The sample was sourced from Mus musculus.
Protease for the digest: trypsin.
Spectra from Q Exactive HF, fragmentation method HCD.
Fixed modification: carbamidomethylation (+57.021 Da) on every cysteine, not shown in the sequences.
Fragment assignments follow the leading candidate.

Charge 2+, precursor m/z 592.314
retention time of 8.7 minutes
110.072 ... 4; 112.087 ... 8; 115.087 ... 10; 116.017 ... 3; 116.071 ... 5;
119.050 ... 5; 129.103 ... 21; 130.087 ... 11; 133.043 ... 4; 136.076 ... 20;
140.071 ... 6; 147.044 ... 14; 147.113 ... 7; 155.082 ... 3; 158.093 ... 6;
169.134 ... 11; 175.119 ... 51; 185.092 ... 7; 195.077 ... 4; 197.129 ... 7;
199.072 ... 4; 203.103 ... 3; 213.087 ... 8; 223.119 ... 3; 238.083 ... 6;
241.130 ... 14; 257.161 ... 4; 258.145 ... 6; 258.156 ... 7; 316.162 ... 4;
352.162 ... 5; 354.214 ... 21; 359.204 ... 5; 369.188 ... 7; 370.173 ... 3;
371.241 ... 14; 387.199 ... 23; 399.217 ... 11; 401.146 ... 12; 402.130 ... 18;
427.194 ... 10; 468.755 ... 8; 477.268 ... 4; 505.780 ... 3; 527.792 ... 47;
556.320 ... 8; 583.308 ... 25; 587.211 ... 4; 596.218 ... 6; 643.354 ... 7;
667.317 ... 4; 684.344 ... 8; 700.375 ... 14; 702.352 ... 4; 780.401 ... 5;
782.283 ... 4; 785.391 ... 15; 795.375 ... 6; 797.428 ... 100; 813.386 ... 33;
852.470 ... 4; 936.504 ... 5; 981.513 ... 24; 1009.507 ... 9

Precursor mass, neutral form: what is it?
Multiplying (m/z − 1.00728) by 2 gives a neutral mass of 1182.613 Da.

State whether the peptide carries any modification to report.
None.

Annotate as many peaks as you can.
{"y8": 797.428, "y1": 175.119, "y10²⁺": 527.792, "b8": 813.386, "prec-H2O²⁺": 583.308, "a10": 981.513, "b3": 387.199, "y3-NH3": 354.214, "a8": 785.391, "y7": 700.375, "y3": 371.241, "y8²⁺": 399.217, "PV-CO internal": 169.134, "PGSGQ internal": 427.194, "b10": 1009.507, "y9-NH3²⁺": 468.755, "imm. R-NH3": 112.087, "b2-H2O": 213.087, "y5": 556.320, "PV internal": 197.129, "b3-H2O": 369.188, "y6": 643.354, "TR internal": 258.156, "b8-H2O": 795.375, "y1-NH3": 158.093, "y9-NH3": 936.504, "a3": 359.204, "y8-NH3": 780.401, "b7-H2O": 667.317, "y2-NH3": 257.161, "y9²⁺": 477.268, "b3-NH3": 370.173, "a2": 203.103, "PG internal": 155.082}

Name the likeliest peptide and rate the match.
1. ETRPGSGQPVR (very high, 99%)

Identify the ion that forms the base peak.
m/z 797.428 corresponds to y8, i.e. the last 8 residues (PGSGQPVR), charge 1+.